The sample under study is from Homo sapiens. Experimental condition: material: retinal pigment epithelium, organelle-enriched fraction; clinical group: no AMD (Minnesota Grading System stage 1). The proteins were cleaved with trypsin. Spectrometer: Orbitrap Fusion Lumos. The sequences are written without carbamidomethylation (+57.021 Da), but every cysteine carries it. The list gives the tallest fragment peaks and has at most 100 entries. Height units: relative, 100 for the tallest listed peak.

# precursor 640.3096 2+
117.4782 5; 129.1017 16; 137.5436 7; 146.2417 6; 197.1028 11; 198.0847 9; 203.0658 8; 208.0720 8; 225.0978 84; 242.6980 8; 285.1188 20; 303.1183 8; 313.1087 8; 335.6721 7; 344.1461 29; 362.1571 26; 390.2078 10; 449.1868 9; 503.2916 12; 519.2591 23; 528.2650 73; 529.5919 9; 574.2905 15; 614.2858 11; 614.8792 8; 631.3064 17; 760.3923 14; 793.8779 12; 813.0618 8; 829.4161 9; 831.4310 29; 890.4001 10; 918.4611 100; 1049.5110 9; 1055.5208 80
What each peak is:
a2	197.10
b2	225.10
b3-H2O	344.15
b3	362.16
y4	390.21
b4	449.19
y5	503.29
y10-H2O++	519.26
y10++	528.27
p-H2O++	631.31
y7	760.39
y8	831.43
b8	890.40
y9	918.46
y10	1055.52
Interpretation: SHHSAQELAGSR [99%]
Modifications: none; Elemental formula: C51H82N20O19; Bond coverage: 6 of 11; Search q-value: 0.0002; Protein: Hydroxymethylglutaryl-CoA synthase, mitochondrial (HMGCS2, P54868); Protein positions: 395-406; Protein's organism: Homo sapiens; Termini: one end was not made by the enzyme